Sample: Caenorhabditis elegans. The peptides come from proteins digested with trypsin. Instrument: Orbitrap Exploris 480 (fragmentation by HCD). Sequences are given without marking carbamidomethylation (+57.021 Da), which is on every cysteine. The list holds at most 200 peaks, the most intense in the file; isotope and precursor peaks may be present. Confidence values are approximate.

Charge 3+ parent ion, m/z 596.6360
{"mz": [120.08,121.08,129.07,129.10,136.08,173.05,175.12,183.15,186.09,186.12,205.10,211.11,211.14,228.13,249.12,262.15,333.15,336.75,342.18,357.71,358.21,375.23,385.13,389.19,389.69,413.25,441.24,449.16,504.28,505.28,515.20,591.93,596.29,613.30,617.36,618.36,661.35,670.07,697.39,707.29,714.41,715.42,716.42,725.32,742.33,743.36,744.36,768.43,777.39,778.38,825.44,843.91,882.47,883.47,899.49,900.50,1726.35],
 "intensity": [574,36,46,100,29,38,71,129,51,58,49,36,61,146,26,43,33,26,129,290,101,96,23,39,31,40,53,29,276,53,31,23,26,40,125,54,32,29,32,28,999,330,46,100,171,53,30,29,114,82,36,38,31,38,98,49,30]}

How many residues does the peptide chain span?
It has 16 residues.

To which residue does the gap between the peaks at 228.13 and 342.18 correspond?
The step is 114.05; asparagine (N) has residue mass 114.04 and matches it.

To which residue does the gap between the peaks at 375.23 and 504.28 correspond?
The residue matching the gap of 129.05 is glutamate (E), residue mass 129.04.

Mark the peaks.
m/z 175.12: y1 +R
m/z 262.15: y2 +S
m/z 375.23: y3 +I
m/z 504.28: y4 +E
m/z 617.36: y5 +I
m/z 714.41: y6 +P
m/z 357.71: y6^2
m/z 899.49: y8 +GQ
m/z 228.13: b2 +VQ
m/z 342.18: b3 +N
m/z 441.24: b4 +V
m/z 742.33: b7 +GDE
m/z 697.39: y6-NH3
m/z 825.44: y7-NH3
m/z 882.47: y8-NH3
m/z 211.11: b2-NH3
m/z 413.25: a4
m/z 173.05: GD internal
m/z 183.15: PI-CO internal
m/z 186.09: GQ internal
m/z 205.10: FG internal
m/z 211.14: PI internal
m/z 333.15: FGQ internal
m/z 449.16: GDEF internal
m/z 120.08: imm. F
m/z 121.08: imm. F 13C
m/z 358.21: y6^2 13C
m/z 505.28: y4 13C
m/z 618.36: y5 13C
m/z 715.42: y6 13C
m/z 716.42: y6 13C2
m/z 900.50: y8 13C

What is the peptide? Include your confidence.
VQNVGDEFGQPIEISR
P(correct): 99%

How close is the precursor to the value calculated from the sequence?
Against the calculated m/z of 596.6356, the error is +0.7 ppm.

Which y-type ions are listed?
y1, y2, y3, y4, y5, y6 and y8.

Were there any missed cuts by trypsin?
No site was missed.

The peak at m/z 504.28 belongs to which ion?
The peak at m/z 504.28 is assigned to y4, which represents the last 4 residues (EISR), charge 1+.